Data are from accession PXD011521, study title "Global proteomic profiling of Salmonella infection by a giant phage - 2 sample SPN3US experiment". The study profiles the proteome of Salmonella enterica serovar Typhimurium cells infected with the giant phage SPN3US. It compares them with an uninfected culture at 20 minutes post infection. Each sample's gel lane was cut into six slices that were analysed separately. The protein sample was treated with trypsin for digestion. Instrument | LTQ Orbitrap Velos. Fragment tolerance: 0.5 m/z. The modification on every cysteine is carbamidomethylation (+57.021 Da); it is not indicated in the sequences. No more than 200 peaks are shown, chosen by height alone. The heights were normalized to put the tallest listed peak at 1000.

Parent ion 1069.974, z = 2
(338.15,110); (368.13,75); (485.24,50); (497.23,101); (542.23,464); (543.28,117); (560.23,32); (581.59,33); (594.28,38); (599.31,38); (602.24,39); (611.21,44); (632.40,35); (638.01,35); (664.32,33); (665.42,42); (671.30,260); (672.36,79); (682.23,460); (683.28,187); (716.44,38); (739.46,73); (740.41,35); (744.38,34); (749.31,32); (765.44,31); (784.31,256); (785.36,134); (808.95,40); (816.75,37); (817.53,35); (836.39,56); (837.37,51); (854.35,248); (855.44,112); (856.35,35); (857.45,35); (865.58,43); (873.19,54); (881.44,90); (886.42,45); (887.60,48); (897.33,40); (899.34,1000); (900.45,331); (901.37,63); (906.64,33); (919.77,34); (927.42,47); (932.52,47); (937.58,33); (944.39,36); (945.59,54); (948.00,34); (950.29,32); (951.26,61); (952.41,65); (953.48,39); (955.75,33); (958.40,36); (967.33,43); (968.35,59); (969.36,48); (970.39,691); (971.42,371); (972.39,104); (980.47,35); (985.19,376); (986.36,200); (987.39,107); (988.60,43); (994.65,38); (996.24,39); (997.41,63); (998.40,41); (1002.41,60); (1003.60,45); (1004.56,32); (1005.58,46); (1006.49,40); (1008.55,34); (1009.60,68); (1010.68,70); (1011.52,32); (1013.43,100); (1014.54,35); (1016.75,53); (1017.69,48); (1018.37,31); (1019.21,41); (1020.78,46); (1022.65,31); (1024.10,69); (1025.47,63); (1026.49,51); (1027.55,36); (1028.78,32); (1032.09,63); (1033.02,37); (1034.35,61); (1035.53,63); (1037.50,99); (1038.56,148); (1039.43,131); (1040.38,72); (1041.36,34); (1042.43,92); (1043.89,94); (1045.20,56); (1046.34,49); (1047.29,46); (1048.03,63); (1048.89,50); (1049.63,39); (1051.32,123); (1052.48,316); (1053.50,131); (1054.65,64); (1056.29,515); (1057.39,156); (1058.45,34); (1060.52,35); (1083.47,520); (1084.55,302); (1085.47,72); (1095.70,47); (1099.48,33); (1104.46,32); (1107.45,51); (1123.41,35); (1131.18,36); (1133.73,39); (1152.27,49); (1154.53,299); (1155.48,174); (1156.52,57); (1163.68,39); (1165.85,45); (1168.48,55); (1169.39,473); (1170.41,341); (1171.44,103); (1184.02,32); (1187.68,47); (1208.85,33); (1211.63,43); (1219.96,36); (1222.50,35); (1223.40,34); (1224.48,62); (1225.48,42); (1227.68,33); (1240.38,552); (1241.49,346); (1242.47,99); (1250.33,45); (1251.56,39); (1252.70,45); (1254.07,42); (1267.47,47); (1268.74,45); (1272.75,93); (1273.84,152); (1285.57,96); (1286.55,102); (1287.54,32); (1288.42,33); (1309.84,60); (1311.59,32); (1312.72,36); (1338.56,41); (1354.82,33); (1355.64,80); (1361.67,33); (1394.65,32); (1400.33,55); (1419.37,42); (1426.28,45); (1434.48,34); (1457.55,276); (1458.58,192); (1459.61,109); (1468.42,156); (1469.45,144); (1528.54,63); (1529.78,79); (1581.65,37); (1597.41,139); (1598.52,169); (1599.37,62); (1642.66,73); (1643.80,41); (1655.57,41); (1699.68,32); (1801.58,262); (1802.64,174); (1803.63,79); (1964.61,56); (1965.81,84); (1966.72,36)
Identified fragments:
| m/z | ion |
|---|---|
| 338.15 | y_2 +YR |
| 485.24 | y_3 +F |
| 542.23 | y_4 +G |
| 671.30 | y_5 +E |
| 784.31 | y_6 +L |
| 899.34 | y_7 +D |
| 970.39 | y_8 +A |
| 1083.47 | y_9 +L |
| 1154.53 | y_10 +A |
| 1285.57 | y_11 +M |
| 1457.55 | y_13 +GD |
| 1528.54 | y_14 +A |
| 1642.66 | y_15 +N |
| 368.13 | b_3 +[Gln->pyro-Glu]-QQQ |
| 497.23 | b_4 +E |
| 611.21 | b_5 +N |
| 682.23 | b_6 +A |
| 854.35 | b_8 +GD |
| 985.19 | b_9 +M |
| 1056.29 | b_10 +A |
| 1169.39 | b_11 +L |
| 1240.38 | b_12 +A |
| 1468.42 | b_14 +DL |
| 1801.58 | b_17 +EGF |
| 952.41 | y_8-H2O |
| 967.33 | b_9-H2O |
| 968.35 | b_9-NH3 |
| 1222.50 | b_12-H2O |
| 543.28 | y_4 isotope |
| 672.36 | y_5 isotope |
| 683.28 | b_6 isotope |
| 785.36 | y_6 isotope |
| 855.44 | b_8 isotope |
| 900.45 | y_7 isotope |
| 953.48 | y_8-H2O isotope |
| 971.42 | y_8 isotope |
| 986.36 | b_9 isotope |
| 1057.39 | b_10 isotope |
| 1084.55 | y_9 isotope |
| 1155.48 | y_10 isotope |
| 1170.41 | b_11 isotope |
| 1241.49 | b_12 isotope |
| 1458.58 | y_13 isotope |
| 1469.45 | b_14 isotope |
| 1643.80 | y_15 isotope |
| 1802.64 | b_17 isotope |
Plausible peptides:
  [Gln->pyro-Glu]-QQQENAGDMALADLEGFYR (confident)
PTMs: cyclisation to pyroglutamate on the N-terminus; Elemental formula: C91H135N25O33S; Explained intensity: 57%; Cleavages seen: 14 of 18; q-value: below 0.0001; Residues whose order the peaks leave open: Q1-Q3, G7-D8, Y18-R19